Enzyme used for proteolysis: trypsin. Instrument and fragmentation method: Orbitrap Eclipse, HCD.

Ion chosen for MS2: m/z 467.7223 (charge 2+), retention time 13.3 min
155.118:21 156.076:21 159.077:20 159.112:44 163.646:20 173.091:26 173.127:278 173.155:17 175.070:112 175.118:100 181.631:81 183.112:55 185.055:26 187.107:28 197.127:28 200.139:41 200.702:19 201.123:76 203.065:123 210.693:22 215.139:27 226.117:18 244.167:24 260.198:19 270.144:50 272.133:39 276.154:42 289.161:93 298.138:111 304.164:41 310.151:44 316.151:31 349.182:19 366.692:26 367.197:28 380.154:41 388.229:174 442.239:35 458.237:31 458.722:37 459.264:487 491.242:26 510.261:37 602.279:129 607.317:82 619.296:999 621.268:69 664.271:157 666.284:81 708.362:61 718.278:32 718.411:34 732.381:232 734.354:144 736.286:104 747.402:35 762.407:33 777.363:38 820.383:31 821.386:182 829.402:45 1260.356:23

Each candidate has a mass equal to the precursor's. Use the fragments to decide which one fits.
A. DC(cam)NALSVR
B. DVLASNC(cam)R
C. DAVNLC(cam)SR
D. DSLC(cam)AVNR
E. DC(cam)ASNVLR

The answer is D.

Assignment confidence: 99%
Annotated peaks: 175.12 -> y1, 289.16 -> y2, 388.23 -> y3, 459.26 -> y4, 619.30 -> y5, 310.15 -> y5^2, 732.38 -> y6, 366.69 -> y6^2, 203.07 -> b2, 316.15 -> b3, 272.13 -> y2-NH3, 442.24 -> y4-NH3, 185.06 -> b2-H2O, 298.14 -> b3-H2O, 175.07 -> a2, 458.72 -> prec-H2O^2, 173.13 -> int SL-CO, 183.11 -> int SL-H2O, 201.12 -> int SL